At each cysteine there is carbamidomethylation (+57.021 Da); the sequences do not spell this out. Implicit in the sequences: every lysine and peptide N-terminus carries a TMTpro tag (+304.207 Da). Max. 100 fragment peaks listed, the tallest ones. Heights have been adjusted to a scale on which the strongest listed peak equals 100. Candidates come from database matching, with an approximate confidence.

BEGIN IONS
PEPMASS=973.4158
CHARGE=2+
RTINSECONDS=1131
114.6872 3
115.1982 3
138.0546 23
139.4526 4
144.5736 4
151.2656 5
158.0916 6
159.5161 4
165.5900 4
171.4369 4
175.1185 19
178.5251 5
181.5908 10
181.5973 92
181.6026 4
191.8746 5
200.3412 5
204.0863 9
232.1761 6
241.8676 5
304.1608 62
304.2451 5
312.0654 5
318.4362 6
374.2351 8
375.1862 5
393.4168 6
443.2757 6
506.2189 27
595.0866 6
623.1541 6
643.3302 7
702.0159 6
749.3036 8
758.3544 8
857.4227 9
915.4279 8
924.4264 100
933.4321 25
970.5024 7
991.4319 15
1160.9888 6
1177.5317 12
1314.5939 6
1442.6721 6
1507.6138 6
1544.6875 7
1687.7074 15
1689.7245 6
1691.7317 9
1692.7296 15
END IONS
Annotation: 158.0916 y1-NH3, 175.1185 y1, 304.1608 y2, 506.2189 y4, 749.3036 y6, 758.3544 b4-H3PO4, 857.4227 b5-H3PO4, 924.4264 prec-H3PO4^2, 970.5024 b6-H3PO4, 991.4319 y8, 1177.5317 y10, 1314.5939 y11, 1544.6875 b11-H3PO4
Sequence: S[Phospho]CHSVLEQDSDER
Reliability: 99%
Modified residues: phosphorylation on S1 | Molecular formula: C68[13C]7H122N21[15N]2O33PS | Theoretical neutral mass: 1944.8209 Da | Matched intensity: 44% | Cleavages seen: 7 of 12 | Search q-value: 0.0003 | Precursor neutral mass: 1944.817 Da

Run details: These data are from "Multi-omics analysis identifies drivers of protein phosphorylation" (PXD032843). organism=Mus musculus. The peptides result from digestion with trypsin. The fragments were produced by HCD.